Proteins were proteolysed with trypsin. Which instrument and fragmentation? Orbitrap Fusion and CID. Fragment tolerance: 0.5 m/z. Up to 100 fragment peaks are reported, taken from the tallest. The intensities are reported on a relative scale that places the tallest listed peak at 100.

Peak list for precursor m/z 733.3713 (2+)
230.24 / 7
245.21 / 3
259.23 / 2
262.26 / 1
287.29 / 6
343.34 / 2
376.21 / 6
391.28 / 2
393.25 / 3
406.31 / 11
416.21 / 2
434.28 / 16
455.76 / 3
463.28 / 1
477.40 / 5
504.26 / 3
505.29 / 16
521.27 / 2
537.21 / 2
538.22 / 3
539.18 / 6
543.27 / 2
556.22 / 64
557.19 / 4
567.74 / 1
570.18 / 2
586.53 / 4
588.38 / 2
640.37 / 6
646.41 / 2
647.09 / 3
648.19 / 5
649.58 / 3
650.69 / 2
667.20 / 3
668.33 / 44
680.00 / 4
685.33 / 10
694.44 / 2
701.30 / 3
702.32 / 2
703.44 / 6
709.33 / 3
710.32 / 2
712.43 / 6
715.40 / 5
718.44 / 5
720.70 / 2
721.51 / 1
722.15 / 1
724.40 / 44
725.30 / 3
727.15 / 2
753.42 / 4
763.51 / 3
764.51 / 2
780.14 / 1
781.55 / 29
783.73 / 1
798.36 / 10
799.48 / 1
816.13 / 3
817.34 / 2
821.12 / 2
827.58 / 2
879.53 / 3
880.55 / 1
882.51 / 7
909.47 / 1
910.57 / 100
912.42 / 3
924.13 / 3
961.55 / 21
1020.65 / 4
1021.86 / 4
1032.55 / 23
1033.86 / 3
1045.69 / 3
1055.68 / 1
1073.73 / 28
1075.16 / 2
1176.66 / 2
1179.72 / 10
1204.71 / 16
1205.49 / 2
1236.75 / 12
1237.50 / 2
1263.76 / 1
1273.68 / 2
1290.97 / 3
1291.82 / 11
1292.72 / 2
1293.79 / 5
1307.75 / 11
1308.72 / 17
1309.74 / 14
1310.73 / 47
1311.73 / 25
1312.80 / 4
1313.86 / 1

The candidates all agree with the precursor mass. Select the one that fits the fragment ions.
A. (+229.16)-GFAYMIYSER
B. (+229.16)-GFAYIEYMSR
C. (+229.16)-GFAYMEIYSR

Candidate B, (+229.16)-GFAYIEYMSR.

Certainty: 99%
Assignments: 910.57 is b6, 556.22 is y4, 668.33 is b4, 724.40 is p-H2O^2, 781.55 is b5, 1073.73 is b7, 1032.55 is y8, 961.55 is y7, 434.28 is b2, 1204.71 is b8, 505.29 is b3, 1291.82 is b9, 406.31 is a2, 798.36 is y6, 685.33 is y5, 1179.72 is y9, 287.29 is b1, 376.21 is y3-NH3, 640.37 is a4, 477.40 is a3, 557.19 is y4 M+1, 245.21 is y2-NH3, 1045.69 is a7, 763.51 is b5-H2O, 393.25 is y3, 538.22 is y4-H2O, 1273.68 is b9-H2O, 1292.72 is b9 M+1, 764.51 is b5-H2O M+1, 799.48 is y6 M+1